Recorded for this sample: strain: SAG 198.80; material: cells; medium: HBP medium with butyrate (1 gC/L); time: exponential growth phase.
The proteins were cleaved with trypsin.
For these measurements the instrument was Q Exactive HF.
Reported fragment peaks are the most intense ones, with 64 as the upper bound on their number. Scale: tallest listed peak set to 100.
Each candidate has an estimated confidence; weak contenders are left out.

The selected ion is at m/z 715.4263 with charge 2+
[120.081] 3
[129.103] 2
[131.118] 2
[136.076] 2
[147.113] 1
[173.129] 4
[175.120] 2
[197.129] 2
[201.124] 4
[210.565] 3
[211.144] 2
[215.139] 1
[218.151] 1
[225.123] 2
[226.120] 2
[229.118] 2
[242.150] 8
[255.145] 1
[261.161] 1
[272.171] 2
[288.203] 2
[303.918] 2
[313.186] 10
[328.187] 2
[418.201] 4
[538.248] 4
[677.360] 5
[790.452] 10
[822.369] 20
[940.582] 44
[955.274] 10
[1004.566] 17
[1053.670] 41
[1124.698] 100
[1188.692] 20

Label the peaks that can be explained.
175.12 y1, 288.20 y2, 677.36 y5, 790.45 y6, 1004.57 y8, 1188.69 y10, 242.15 b2, 313.19 b3, 940.58 y8-CH4SO, 1053.67 y9-CH4SO, 1124.70 y10-CH4SO, 225.12 b2-NH3

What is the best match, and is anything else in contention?
LQALTLLM(ox)ELLR
Match confidence: 99%

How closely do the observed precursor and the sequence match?
By calculation the m/z is 715.4260, which means an error of +0.4 ppm.

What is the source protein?
DNA polymerase phi subunit (PPAR00522_LOCUS9923, A0A7S0UW32, Polytomella parva), residues 613 to 624.

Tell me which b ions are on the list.
b2 and b3.

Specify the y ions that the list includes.
y1, y2, y5, y6, y8 and y10.